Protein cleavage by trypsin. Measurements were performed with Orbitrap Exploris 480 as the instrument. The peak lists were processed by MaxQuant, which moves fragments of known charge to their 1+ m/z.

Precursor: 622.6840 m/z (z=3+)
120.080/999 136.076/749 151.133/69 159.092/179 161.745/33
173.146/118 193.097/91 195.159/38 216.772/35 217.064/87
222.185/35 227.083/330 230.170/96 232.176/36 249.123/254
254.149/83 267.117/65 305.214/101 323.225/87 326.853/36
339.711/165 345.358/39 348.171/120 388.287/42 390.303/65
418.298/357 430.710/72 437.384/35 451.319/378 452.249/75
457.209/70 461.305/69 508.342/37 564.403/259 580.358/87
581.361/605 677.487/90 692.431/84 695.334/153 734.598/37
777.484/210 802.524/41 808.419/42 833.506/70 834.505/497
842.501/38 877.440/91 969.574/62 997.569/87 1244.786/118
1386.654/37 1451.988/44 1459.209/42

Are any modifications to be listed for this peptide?
Modified: yes (a TMTpro tag on the N-terminus, oxidation on M1, oxidation on M6 and a TMTpro tag on K10).

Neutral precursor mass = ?
1865.030 Da, where the mass equals 3 times (m/z − 1.00728).

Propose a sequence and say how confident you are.
[TMTpro]-M[Oxidation]ENLSM[Oxidation]FLIK[TMTpro]
Conf.: high

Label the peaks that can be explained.
imm F 120.080, whole tag 305.214, y1 451.319, b1 452.249, y2 564.403, y3 677.487, b3 695.334, b4 808.419, b5-H2O 877.440